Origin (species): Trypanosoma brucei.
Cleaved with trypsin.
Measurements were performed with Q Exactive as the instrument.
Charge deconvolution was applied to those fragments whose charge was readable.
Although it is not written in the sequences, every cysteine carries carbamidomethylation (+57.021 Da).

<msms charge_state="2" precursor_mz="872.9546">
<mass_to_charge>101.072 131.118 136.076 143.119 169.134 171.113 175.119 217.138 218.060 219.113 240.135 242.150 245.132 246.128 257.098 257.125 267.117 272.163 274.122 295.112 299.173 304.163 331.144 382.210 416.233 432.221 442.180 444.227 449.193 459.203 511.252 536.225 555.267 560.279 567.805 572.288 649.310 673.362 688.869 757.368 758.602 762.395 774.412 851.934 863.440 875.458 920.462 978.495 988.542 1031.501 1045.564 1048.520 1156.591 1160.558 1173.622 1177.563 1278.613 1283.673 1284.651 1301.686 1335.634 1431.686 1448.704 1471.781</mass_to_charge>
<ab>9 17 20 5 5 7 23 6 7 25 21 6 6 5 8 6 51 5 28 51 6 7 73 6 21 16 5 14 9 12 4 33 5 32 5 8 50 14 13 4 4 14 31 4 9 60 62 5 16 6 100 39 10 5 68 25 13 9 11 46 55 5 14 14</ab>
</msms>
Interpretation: LCGLQQGLTTIQQER 99%
Mods: only the fixed ones
Monoisotopic mass: 1743.8938 Da
Precursor mass error: +0.5 ppm
Order taken from the database: L1-C2
Explained peaks: 101.07 immonium Q, 143.12 GL-CO internal, 171.11 GL internal, 175.12 y(1)+, 218.06 CG internal, 242.15 LQ internal, 246.13 a(2)+, 257.13 QQ internal, 272.16 GLT internal, 274.12 b(2)+, 299.17 GLQ internal, 304.16 y(2)+, 331.14 b(3)+, 416.23 a(4)+, 432.22 y(3)+, 444.23 b(4)+, 459.20 CGLQ internal, 555.27 b(5)-NH3+, 560.28 y(4)+, 572.29 b(5)+, 673.36 y(5)+, 757.37 b(7)+, 774.41 y(6)+, 875.46 y(7)+, 988.54 y(8)+, 1045.56 y(9)+, 1156.59 y(10)-NH3+, 1173.62 y(10)+, 1283.67 y(11)-H2O+, 1284.65 y(11)-NH3+, 1301.69 y(11)+, 1471.78 y(13)+